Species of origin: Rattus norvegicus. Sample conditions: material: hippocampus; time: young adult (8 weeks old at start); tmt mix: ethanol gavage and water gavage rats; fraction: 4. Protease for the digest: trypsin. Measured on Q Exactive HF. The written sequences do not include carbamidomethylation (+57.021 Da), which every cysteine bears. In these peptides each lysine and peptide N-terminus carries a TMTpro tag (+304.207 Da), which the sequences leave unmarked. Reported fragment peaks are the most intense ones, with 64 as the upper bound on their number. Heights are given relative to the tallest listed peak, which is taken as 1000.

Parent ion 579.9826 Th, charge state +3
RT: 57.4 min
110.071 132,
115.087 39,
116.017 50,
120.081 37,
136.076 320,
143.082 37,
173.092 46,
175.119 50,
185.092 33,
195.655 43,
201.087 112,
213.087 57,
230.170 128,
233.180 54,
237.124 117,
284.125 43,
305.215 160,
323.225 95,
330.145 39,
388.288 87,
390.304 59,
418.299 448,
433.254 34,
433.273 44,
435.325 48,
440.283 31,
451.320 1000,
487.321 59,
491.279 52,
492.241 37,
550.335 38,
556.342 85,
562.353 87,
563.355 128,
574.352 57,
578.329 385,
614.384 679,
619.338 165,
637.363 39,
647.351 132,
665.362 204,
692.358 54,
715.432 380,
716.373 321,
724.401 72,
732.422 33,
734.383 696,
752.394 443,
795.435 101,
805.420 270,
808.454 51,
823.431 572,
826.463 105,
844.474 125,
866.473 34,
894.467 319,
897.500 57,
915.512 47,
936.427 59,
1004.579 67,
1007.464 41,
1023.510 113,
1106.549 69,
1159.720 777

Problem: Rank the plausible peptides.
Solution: {"ICSSAAETYK": "99%"}

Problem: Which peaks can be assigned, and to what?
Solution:
mz,ion
115.09,int AA-CO
136.08,immonium Y
143.08,int AA
173.09,int AE-CO
201.09,int AE
305.22,cleaved tag
390.30,a1
418.30,b1
451.32,y1
550.34,a2
578.33,b2
614.38,y2
637.36,a3
647.35,b3-H2O
665.36,b3
715.43,y3
724.40,a4
734.38,b4-H2O
752.39,b4
795.44,a5
805.42,b5-H2O
823.43,b5
826.46,y4-H2O
844.47,y4
866.47,a6
894.47,b6
897.50,y5-H2O
915.51,y5
1023.51,b7
1106.55,b8-H2O

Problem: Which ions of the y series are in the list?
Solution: y1, y2, y3, y4 and y5.

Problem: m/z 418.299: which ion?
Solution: m/z 418.299, ion b1, the first residue (I), charge 1+.